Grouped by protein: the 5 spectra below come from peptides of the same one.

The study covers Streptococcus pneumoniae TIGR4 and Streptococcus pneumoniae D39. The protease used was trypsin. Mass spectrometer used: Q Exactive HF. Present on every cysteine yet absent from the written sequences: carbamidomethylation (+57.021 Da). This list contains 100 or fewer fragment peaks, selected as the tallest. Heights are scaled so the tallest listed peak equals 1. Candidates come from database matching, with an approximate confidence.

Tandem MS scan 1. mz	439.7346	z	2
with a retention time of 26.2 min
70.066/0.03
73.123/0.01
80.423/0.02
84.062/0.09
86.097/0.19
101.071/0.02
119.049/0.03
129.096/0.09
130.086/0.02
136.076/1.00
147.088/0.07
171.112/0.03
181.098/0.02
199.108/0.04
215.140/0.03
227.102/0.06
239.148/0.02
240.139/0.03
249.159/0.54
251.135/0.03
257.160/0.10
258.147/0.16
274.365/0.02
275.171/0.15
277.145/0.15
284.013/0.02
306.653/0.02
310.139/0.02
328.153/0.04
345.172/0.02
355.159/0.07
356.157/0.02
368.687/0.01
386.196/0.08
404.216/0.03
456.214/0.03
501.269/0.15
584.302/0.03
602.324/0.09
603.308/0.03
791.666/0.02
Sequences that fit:
1) YLTPEQK: firm, 98%
Peak identities: imm(P) at 70.07; imm(L/I) at 86.10; imm(Q) at 101.07; y(1)-NH3 at 130.09; imm(Y) at 136.08; TP-CO internal at 171.11; TP-H2O internal at 181.10; TP internal at 199.11; LT internal at 215.14; PE internal at 227.10; a(2) at 249.16; y(4)^2+ at 251.14; y(2)-H2O at 257.16; y(2)-NH3 at 258.15; y(2) at 275.17; TPE-H2O internal at 310.14; TPE internal at 328.15; y(3)-H2O at 386.20; y(3) at 404.22; TPEQ internal at 456.21; y(4) at 501.27; y(5)-H2O at 584.30; y(5) at 602.32

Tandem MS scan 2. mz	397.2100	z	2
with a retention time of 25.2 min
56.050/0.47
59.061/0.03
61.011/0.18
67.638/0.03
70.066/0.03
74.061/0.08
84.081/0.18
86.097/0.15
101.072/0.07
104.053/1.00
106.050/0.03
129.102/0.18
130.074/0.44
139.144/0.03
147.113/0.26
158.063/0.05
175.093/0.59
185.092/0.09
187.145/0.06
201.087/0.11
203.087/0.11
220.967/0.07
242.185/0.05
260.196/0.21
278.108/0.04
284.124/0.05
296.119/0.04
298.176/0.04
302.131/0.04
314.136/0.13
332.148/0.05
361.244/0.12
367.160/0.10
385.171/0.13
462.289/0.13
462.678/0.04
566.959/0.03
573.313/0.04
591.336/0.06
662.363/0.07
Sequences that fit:
1) MAETTLK: firm, 99%
Peak identities: imm(T) at 74.06; imm(K-NH3) at 84.08; imm(L/I) at 86.10; imm(M) at 104.05; y(1)-H2O at 129.10; y(1) at 147.11; a(2) at 175.09; AE internal at 201.09; b(2) at 203.09; y(2)-H2O at 242.19; y(2) at 260.20; ETT-H2O internal at 314.14; ETT internal at 332.15; y(3) at 361.24; y(4) at 462.29; y(5)-H2O at 573.31; y(5) at 591.34; y(6) at 662.36

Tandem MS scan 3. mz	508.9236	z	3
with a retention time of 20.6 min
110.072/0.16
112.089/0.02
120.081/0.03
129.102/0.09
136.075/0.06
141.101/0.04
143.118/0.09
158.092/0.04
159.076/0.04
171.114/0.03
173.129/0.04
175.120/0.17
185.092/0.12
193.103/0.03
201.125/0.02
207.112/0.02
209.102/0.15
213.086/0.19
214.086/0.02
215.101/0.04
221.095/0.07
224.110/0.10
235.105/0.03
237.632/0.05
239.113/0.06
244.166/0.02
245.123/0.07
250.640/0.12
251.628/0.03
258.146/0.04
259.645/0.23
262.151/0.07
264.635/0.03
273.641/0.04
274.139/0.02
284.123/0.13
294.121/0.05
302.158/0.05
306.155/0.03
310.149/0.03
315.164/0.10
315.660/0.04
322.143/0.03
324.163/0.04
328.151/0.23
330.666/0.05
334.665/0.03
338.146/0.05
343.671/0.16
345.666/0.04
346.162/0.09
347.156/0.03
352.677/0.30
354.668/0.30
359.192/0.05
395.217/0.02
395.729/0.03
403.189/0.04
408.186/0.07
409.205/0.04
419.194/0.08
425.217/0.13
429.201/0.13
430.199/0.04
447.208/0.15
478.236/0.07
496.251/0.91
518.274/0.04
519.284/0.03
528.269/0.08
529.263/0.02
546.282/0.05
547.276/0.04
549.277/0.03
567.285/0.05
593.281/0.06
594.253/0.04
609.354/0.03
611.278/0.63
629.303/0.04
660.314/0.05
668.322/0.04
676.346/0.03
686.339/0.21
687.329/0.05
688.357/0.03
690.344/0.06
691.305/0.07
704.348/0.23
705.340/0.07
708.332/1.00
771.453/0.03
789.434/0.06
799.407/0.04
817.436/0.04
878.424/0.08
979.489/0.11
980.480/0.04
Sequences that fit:
1) HAHTVTGLPDAYSR: firm, 99%
Peak identities: imm(H) at 110.07; imm(Y) at 136.08; GL-CO internal at 143.12; y(1)-NH3 at 158.09; TG internal at 159.08; GL internal at 171.11; TV-CO internal at 173.13; y(1) at 175.12; PD-CO internal at 185.09; TV internal at 201.13; AY-CO internal at 207.11; b(2) at 209.10; PD internal at 213.09; b(4)-H2O^2+ at 215.10; b(4)^2+ at 224.11; AY internal at 235.11; HT internal at 239.11; y(2)-NH3 at 245.12; VTG internal at 258.15; y(2) at 262.15; b(5)-H2O^2+ at 264.64; b(5)^2+ at 273.64; PDA internal at 284.12; AHT internal at 310.15; b(6)-H2O^2+ at 315.16; b(6)^2+ at 324.16; b(3)-H2O at 328.15; b(7)-H2O^2+ at 343.67; y(6)-H2O^2+ at 345.67; b(3) at 346.16; b(7)^2+ at 352.68; y(6)^2+ at 354.67; TVTG internal at 359.19; y(3)-NH3 at 408.19; y(3) at 425.22; b(4)-H2O at 429.20; b(4) at 447.21; y(4)-H2O at 478.24; y(4) at 496.25; b(5)-H2O at 528.27; b(5) at 546.28; y(5)-NH3 at 594.25; y(5) at 611.28; b(6)-H2O at 629.30; b(7)-H2O at 686.34; y(6)-NH3 at 691.31; b(7) at 704.35; y(6) at 708.33; a(8) at 789.43; b(8)-H2O at 799.41; b(8) at 817.44; y(8) at 878.42; y(9) at 979.49

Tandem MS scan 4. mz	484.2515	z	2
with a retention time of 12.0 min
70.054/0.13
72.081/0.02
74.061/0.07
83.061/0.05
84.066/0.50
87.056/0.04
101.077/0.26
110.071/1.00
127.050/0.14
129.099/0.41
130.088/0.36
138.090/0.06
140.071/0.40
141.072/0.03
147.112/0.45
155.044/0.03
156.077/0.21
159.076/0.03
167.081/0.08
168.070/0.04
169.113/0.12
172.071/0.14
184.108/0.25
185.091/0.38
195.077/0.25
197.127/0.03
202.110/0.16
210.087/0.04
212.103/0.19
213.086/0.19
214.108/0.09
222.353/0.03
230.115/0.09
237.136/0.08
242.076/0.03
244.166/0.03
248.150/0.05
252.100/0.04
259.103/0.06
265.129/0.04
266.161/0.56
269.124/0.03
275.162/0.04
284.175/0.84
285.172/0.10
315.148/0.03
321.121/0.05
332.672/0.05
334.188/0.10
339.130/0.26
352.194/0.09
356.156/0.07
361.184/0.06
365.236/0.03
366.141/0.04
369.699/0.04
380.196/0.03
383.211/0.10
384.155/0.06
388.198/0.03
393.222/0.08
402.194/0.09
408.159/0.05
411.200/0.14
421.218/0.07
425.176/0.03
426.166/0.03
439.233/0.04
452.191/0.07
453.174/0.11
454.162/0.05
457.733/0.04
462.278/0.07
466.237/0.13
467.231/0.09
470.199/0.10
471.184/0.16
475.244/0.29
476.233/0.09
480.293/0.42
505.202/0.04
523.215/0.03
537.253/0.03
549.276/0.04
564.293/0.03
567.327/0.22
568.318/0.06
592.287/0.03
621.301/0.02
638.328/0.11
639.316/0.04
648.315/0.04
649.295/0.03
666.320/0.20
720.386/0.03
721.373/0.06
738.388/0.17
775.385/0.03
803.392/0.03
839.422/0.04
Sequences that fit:
1) QTGNSPVHK: firm, 99%
Peak identities: imm(V) at 72.08; imm(T) at 74.06; imm(N) at 87.06; imm(H) at 110.07; y(1)-NH3 at 130.09; y(1) at 147.11; TG internal at 159.08; SP-H2O internal at 167.08; GN internal at 172.07; SP internal at 185.09; b(2)-H2O at 212.10; b(2)-NH3 at 213.09; b(2) at 230.12; VH internal at 237.14; GNS internal at 259.10; y(2)-H2O at 266.16; b(3)-H2O at 269.12; y(5)-H2O^2+ at 275.16; y(2) at 284.18; y(6)-NH3^2+ at 332.67; PVH internal at 334.19; GNSP internal at 356.16; y(7)-NH3^2+ at 361.18; y(7)^2+ at 369.70; b(4)-NH3 at 384.16; b(8)-H2O^2+ at 402.19; b(8)^2+ at 411.20; SPVH internal at 421.22; b(5)-H2O at 470.20; b(5)-NH3 at 471.18; precursor-H2O^2+ at 475.24; y(4) at 480.29; y(5) at 567.33; b(7)-H2O at 666.32; y(7)-H2O at 720.39; y(7)-NH3 at 721.37; y(7) at 738.39; b(8)-H2O at 803.39

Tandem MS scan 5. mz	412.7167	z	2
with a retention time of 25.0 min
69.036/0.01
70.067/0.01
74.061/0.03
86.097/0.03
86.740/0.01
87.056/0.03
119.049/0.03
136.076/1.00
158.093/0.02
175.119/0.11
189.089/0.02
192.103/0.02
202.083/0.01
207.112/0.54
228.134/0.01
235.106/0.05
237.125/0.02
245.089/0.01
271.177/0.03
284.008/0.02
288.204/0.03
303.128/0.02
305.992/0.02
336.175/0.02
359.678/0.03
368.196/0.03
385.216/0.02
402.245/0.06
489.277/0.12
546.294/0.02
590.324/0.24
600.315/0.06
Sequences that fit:
1) AYTSNIR: firm, 99%
Peak identities: imm(T) at 74.06; imm(L/I) at 86.10; imm(N) at 87.06; imm(Y) at 136.08; y(1)-NH3 at 158.09; y(1) at 175.12; SN internal at 202.08; a(2) at 207.11; NI internal at 228.13; b(2) at 235.11; y(2)-NH3 at 271.18; y(2) at 288.20; TSN internal at 303.13; y(6)-H2O^2+ at 368.20; y(3)-NH3 at 385.22; y(3) at 402.25; y(4) at 489.28; y(5) at 590.32

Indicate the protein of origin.
Formate acetyltransferase (pflB, A0A0H2ZQE4, Streptococcus pneumoniae).

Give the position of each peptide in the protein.
MAETTLK (120-126), AYTSNIR (154-160), HAHTVTGLPDAYSR (164-177), QTGNSPVHK (617-625), YLTPEQK (746-752).

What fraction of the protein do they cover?
Of 774 residues, they cover 44 (6%).